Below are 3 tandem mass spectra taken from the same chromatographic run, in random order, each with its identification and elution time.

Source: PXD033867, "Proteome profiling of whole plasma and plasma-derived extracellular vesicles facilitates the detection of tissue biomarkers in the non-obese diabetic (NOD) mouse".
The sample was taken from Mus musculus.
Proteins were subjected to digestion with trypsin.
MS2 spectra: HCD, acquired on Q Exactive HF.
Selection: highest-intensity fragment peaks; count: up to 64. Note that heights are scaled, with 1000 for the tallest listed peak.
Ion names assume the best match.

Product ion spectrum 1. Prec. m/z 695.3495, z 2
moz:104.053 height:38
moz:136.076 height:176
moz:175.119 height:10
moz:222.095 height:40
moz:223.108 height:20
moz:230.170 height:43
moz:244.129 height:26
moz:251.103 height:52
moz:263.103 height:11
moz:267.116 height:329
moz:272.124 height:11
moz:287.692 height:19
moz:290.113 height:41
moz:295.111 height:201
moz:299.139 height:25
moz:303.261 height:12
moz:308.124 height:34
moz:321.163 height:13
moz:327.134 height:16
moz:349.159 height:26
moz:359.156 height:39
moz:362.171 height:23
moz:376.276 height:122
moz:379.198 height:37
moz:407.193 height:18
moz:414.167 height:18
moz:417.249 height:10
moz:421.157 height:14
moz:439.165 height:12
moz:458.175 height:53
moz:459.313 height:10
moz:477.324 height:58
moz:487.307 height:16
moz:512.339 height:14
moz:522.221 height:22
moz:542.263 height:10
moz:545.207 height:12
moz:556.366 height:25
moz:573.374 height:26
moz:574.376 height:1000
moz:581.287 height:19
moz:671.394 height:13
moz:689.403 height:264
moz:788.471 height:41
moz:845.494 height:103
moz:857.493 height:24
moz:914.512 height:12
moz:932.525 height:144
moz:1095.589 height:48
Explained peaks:
- 376.276: y1+ +K(+229.16)
- 477.324: y2+ +T
- 574.376: y3+ +P
- 689.403: y4+ +D
- 788.471: y5+ +V
- 845.494: y6+ +G
- 932.525: y7+ +S
- 1095.589: y8+ +Y
- 295.111: b2+ +MY
- 458.175: b3+ +Y
- 545.207: b4+ +S
- 459.313: y2-H2O+
- 556.366: y3-H2O+
- 671.394: y4-H2O+
- 914.512: y7-H2O+
- 267.116: a2+
- 223.108: internal YS-CO
- 244.129: internal SGV
- 251.103: internal YS
- 272.124: internal GVD
- 290.113: internal YSG-H2O
- 299.139: internal YY-CO
- 308.124: internal YSG
- 327.134: internal YY
- 359.156: internal SGVD
- 407.193: internal YSGV
- 414.167: internal YYS
- 104.053: immonium M
- 136.076: immonium Y
- 230.170: cleaved tag
Peptide call: MYYSGVDPTK(+229.16)
ID confidence: confident
Eluted at 32.3 min

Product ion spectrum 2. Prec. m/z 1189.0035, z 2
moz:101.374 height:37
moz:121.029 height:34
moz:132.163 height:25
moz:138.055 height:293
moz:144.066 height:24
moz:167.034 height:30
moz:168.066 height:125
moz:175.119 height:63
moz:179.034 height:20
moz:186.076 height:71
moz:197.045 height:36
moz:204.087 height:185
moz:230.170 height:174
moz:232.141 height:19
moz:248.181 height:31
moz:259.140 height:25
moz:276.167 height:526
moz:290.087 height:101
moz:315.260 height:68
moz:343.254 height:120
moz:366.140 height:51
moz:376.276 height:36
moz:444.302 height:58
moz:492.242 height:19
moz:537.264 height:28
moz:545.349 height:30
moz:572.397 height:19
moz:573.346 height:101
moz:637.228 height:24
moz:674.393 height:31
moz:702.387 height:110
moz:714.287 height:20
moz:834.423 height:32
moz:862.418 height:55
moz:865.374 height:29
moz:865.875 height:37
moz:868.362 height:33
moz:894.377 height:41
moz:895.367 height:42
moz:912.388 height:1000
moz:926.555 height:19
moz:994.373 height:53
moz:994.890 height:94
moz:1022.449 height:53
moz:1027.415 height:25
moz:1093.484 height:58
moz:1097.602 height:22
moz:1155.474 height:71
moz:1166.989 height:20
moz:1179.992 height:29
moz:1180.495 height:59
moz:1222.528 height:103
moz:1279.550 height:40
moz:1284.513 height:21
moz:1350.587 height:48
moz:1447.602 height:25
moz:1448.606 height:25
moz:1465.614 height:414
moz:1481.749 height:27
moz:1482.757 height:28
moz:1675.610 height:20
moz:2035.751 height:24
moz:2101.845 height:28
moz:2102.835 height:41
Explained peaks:
- 175.119: y1+ +R
- 276.167: y2+ +T
- 714.287: y5+ +C(+57.02)YD
- 912.388: y7+ +PT
- 1027.415: y8+ +D
- 1155.474: y10+ +GA
- 1284.513: y11+ +E
- 1675.610: y14+ +C(+57.02)C(+57.02)A
- 343.254: b1+ +(+229.16)-L
- 444.302: b2+ +T
- 573.346: b3+ +E
- 702.387: b4+ +E
- 862.418: b5+ +C(+57.02)
- 1022.449: b6+ +C(+57.02)
- 1093.484: b7+ +A
- 1222.528: b8+ +E
- 1279.550: b9+ +G
- 1350.587: b10+ +A
- 1465.614: b11+ +D
- 2101.845: b16+
- 259.140: y2-NH3+
- 894.377: y7-H2O+
- 895.367: y7-NH3+
- 1447.602: b11-H2O+
- 315.260: a1+
- 545.349: a3+
- 674.393: a4+
- 834.423: a5+
- 1179.992: prec-H2O++
- 1180.495: prec-NH3++
- 637.228: internal PTC(+57.02)YD
- 230.170: cleaved tag
- 1448.606: b11-H2O+ isotope
- 2102.835: b16+ isotope
Peptide call: (+229.16)-LTEEC(+57.02)C(+57.02)AEGADPTC(+57.02)YDTR
ID confidence: confident
Eluted at 33.4 min

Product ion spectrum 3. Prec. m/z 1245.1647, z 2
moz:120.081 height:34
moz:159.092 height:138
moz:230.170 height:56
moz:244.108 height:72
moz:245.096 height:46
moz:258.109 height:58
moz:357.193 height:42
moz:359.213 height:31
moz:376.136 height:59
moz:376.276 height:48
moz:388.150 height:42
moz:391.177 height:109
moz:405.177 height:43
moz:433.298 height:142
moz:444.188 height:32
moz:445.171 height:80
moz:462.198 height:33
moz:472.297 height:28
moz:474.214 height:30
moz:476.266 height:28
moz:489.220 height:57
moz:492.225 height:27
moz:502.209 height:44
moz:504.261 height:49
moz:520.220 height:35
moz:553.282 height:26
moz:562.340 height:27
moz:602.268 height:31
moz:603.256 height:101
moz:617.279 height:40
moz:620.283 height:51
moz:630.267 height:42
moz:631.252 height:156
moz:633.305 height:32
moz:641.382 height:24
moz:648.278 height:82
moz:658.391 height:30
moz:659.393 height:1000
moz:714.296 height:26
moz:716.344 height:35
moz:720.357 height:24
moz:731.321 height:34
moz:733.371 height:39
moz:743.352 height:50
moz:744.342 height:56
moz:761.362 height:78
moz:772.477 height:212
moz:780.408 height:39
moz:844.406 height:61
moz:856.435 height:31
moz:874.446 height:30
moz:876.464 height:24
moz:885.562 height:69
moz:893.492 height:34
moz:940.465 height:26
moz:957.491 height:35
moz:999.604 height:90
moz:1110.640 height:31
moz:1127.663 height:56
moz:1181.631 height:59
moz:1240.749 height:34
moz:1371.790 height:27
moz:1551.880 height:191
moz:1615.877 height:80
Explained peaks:
- 376.276: y1+ +K(+229.16)
- 433.298: y2+ +G
- 562.340: y3+ +E
- 659.393: y4+ +P
- 772.477: y5+ +L
- 885.562: y6+ +L
- 999.604: y7+ +N
- 1127.663: y8+ +Q
- 1240.749: y9+ +L
- 1371.790: y10+ +M
- 1615.877: y12+ +PM(+15.99)
- 258.109: b2+ +QE
- 405.177: b3+ +F
- 462.198: b4+ +G
- 648.278: b5+ +W
- 761.362: b6+ +I
- 874.446: b7+ +I
- 641.382: y4-H2O+
- 1110.640: y8-NH3+
- 1551.880: y12-CH4SO+
- 388.150: b3-NH3+
- 444.188: b4-H2O+
- 445.171: b4-NH3+
- 630.267: b5-H2O+
- 631.252: b5-NH3+
- 743.352: b6-H2O+
- 744.342: b6-NH3+
- 856.435: b7-H2O+
- 620.283: a5+
- 733.371: a6+
- 244.108: internal GW
- 245.096: internal PM(+15.99)
- 357.193: internal GWI
- 376.136: internal PM(+15.99)M
- 391.177: internal FGW
- 489.220: internal IPM(+15.99)M
- 504.261: internal FGWI
- 520.220: internal EFGW
- 617.279: internal PM(+15.99)MLQ
- 731.321: internal PM(+15.99)MLQN
- 120.081: immonium F
- 159.092: immonium W
- 230.170: cleaved tag
Peptide call: QEFGWIIPM(+15.99)MLQNLLPEGK(+229.16)
ID confidence: probable
Alternatives: QEFGWIIPMM(+15.99)LQNLLPEGK(+229.16) (unlikely)
Eluted at 62.5 min